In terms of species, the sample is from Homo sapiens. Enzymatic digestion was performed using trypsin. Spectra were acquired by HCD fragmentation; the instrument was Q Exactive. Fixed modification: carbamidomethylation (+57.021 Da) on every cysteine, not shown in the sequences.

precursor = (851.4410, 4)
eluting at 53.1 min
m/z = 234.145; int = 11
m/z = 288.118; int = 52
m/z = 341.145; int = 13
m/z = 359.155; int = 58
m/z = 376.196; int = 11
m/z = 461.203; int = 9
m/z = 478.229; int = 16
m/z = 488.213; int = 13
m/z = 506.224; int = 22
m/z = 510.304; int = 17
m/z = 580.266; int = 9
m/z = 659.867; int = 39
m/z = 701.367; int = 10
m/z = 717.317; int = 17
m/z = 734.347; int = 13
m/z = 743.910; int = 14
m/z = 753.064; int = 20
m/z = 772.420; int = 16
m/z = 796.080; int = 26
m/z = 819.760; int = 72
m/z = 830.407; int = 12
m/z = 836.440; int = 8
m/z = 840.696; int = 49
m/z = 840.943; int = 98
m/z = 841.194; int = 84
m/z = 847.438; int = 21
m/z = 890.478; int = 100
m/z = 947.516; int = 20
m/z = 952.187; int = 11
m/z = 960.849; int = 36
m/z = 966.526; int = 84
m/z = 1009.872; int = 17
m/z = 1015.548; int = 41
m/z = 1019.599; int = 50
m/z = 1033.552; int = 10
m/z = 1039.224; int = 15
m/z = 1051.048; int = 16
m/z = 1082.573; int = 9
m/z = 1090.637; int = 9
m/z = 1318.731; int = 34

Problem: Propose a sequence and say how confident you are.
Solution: SAEAFGK[Carbamyl]IVAERPGTNSTGPAPMAPPRAPGPLSK
Estimated confidence: probable, 90%
Other candidates: none

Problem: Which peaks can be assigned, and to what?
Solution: y_2 (234.145); b_3 (288.118); b_4-H2O (341.145); b_4 (359.155); int(FGK[Carbamyl]) (376.196); a_5 (478.229); b_5-H2O (488.213); b_5 (506.224); y_10++ (510.304); y_13++ (659.867); b_7-NH3 (717.317); b_7 (734.347); y_15++ (743.910); y_23+++ (753.064); y_16++ (772.420); y_24+++ (796.080); y_25+++ (819.760); b_8-NH3 (830.407); b_16++ (836.440); b_8 (847.438); y_27+++ (890.478); y_28+++ (947.516); y_29+++ (966.526); y_30+++ (1015.548); y_10 (1019.599); y_31+++ (1039.224); y_22++ (1051.048); y_11 (1090.637); y_13 (1318.731)

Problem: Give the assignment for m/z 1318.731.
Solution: At m/z 1318.731 the ion is y_13, which denotes the last 13 residues (PMAPPRAPGPLSK), charge 1+.